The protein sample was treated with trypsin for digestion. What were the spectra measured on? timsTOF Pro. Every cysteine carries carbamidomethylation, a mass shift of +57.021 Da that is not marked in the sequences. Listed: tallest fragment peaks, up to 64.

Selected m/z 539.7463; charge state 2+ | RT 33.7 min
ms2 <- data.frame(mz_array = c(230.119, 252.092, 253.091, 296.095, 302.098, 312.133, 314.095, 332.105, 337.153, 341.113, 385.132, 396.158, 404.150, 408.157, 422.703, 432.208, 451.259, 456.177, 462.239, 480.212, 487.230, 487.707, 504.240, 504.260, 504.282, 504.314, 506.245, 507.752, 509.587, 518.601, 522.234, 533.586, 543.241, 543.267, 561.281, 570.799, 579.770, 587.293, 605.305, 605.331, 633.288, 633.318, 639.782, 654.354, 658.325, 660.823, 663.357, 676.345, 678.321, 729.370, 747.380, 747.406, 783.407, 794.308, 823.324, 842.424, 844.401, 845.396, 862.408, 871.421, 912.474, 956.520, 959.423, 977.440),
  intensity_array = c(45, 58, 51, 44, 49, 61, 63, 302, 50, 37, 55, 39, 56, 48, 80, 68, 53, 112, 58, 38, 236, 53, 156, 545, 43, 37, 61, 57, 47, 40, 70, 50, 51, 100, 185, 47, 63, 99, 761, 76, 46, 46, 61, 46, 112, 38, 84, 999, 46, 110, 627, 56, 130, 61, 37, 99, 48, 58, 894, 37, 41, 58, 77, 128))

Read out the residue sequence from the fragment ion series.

Converting the precursor at m/z 539.7463 (2+) to neutral mass gives 1077.478 Da.

y ions read from the C-terminal end; the starting point is water plus a proton (19.018):
y? 504.260: +485.242 = a gap (residues unknown)
y? 605.305: +101.045 = T
y? 676.345: +71.040 = A
y? 747.380: +71.035 = A
y? 862.408: +115.028 = D
y? 977.440: +115.032 = D
Delta (MH+ - last y): 101.05 = T

These steps get as far as TDDAAT{485.242}, leaving the gaps open.

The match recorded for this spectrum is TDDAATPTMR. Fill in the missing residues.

485.242 = PTMR (calculated 485.242)
Calculated mass 1077.476 Da; observed 1077.478 Da.

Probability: 99%
Peak annotations:
* 504.260 = y_4
* 605.305 = y_5
* 676.345 = y_6
* 747.380 = y_7
* 862.408 = y_8
* 977.440 = y_9
* 332.105 = b_3
* 487.230 = y_4-NH3
* 587.293 = y_5-H2O
* 729.370 = y_7-H2O
* 844.401 = y_8-H2O
* 422.703 = y_8-H2O^2+
* 959.423 = y_9-H2O
* 480.212 = y_9-H2O^2+
* 314.095 = b_3-H2O
* 385.132 = b_4-H2O
* 456.177 = b_5-H2O
* 302.098 = internal DDA